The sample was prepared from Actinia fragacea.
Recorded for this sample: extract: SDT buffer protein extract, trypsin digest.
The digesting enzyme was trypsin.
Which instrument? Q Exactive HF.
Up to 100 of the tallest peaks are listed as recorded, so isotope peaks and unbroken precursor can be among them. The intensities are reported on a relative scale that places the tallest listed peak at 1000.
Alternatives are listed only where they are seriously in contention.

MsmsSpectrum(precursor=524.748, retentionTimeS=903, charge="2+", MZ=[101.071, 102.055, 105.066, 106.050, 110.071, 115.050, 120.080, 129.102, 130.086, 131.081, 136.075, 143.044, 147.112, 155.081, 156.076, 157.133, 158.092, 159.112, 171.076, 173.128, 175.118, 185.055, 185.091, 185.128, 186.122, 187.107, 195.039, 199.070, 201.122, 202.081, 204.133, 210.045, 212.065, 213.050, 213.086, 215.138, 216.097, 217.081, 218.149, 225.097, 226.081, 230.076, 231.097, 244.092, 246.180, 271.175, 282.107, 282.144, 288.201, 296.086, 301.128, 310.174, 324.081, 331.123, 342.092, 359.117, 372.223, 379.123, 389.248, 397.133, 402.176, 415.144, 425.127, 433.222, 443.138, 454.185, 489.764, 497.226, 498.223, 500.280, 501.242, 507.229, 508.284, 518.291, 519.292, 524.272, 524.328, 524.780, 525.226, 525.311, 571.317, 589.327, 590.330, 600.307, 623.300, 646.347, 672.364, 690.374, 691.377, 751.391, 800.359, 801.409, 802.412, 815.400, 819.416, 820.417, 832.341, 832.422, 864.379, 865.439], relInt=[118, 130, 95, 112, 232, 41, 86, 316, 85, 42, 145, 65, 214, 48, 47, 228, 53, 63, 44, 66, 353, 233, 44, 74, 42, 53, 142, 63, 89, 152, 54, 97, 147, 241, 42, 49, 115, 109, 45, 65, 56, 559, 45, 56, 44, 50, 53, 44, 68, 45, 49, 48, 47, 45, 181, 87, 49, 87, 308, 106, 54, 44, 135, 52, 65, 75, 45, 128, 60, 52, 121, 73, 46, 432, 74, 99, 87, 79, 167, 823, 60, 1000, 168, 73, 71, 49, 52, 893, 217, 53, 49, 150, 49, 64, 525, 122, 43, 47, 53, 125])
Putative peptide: DNETAETIR
Estimated confidence: confident
Formula: C41H69N13O19; Monoisotopic mass: 1047.4833 Da; Share of listed intensity explained: 51%; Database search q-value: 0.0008; Protein match: Stress-70 protein, mitochondrial-like (LOC116296580, A0A6P8HYV7); Position in protein: 566-574; Neutral mass: 1047.481 Da; Stretches of unproven order: D1-N2
Ion assignments:
- 175.118: y1
- 288.201: y2
- 389.248: y3
- 518.291: y4
- 589.327: y5
- 690.374: y6
- 819.416: y7
- 230.076: b2
- 359.117: b3
- 158.092: y1-NH3
- 271.175: y2-NH3
- 372.223: y3-NH3
- 500.280: y4-H2O
- 571.317: y5-H2O
- 672.364: y6-H2O
- 801.409: y7-H2O
- 212.065: b2-H2O
- 213.050: b2-NH3
- 342.092: b3-NH3
- 443.138: b4-NH3
- 202.081: a2
- 331.123: a3
- 213.086: internal-ET-H2O
- 215.138: internal-TI
- 216.097: internal-NE-CO
- 226.081: internal-NE-H2O
- 231.097: internal-ET
- 244.092: internal-NE
- 102.055: Imm-E
- 519.292: y4 iso1
- 590.330: y5 iso1
- 691.377: y6 iso1
- 802.412: y7-H2O iso1
- 820.417: y7 iso1